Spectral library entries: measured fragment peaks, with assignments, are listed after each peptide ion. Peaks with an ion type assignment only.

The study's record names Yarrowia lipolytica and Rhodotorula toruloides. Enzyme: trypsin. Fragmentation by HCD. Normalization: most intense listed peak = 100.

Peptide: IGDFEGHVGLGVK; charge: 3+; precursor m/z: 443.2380
110.070	8 [imm. H]
120.080	23 [imm. F]
129.101	10 [y1-H2O]
130.085	7 [y1-NH3]
147.112	12 [y1]
383.730	10 [y8++]
439.248	6 [y9-H2O++]
448.253	6 [y9++]
473.308	23 [y5]
521.787	26 [y10++]
572.379	12 [y6]
579.301	17 [y11++]
598.805	10 [y12-H2O++]
607.812	100 [y12++]
709.436	8 [y7]
766.456	27 [y8]
895.498	13 [y9]
How sure: 0.99

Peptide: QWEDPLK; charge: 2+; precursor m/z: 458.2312
129.101	11 [y1-H2O]
130.085	12 [y1-NH3]
147.112	33 [y1]
183.148	10 [int. PL-CO]
211.143	8 [int. PL]
217.081	7 [int. ED-CO]
245.075	5 [int. ED]
260.195	8 [y2]
287.149	7 [a2]
297.133	6 [b2-H2O]
298.118	30 [b2-NH3]
357.248	100 [y3]
426.176	6 [b3-H2O]
427.160	5 [b3-NH3]
449.226	86 [precursor-H2O++]
449.722	4 [precursor-NH3++]
472.276	27 [y4]
541.203	57 [b4-H2O]
542.190	7 [b4-NH3]
583.308	12 [y5-H2O]
601.318	43 [y5]
638.257	7 [b5-H2O]
751.343	11 [b6-H2O]
787.399	7 [y6]
How sure: 0.99